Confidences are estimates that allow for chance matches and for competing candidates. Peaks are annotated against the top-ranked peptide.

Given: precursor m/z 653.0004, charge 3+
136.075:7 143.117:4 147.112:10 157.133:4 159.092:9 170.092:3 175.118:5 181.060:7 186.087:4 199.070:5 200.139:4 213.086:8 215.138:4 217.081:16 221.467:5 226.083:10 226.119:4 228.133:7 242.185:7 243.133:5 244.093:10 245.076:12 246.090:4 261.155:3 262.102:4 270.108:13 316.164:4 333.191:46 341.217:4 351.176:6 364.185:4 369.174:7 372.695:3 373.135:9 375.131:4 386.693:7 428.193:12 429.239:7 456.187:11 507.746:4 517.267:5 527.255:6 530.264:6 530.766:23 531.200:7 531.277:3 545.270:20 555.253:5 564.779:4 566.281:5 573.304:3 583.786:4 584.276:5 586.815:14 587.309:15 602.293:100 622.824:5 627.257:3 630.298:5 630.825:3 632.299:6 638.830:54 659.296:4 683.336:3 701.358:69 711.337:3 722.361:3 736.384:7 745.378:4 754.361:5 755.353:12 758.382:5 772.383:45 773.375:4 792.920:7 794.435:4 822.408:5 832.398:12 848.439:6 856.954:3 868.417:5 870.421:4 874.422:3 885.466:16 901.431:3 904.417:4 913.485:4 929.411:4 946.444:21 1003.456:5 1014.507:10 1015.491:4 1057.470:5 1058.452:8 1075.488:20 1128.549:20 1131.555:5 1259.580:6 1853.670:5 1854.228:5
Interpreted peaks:
| m/z | ion |
|---|---|
| 147.11 | y1 +K |
| 261.16 | y2 +N |
| 517.27 | y4 +QQ |
| 632.30 | y5 +D |
| 745.38 | y6 +L |
| 874.42 | y7 +E |
| 1003.46 | y8 +E |
| 1131.56 | y9 +K |
| 566.28 | y9^2 |
| 622.82 | y10^2 +L |
| 736.38 | y12^2 +NL |
| 792.92 | y13^2 +I |
| 856.95 | y14^2 +Q |
| 245.08 | b2 +DE |
| 373.14 | b3 +Q |
| 364.19 | y6-H2O^2 |
| 848.44 | y14-NH3^2 |
| 217.08 | a2 |
Assignment: DEQINLLKEELDQQNK
Confidence in the match: probable, 90%
Not ruled out: none close
Formula: C82H137N23O32
Mass error: -0.3 ppm
Bonds covered: 12 of 15
Protein match: Golgin subfamily A member 4 (GOLGA4, Q13439)
Organism: Homo sapiens
Observed mass: 1955.979 Da

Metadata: Organism of origin: Homo sapiens. Conditions of this sample: strain: HEK293; material: cell lysate; extract: GFP-Trap affinity pull-down. The proteins had been digested by trypsin. Setup: Q Exactive HF-X, HCD.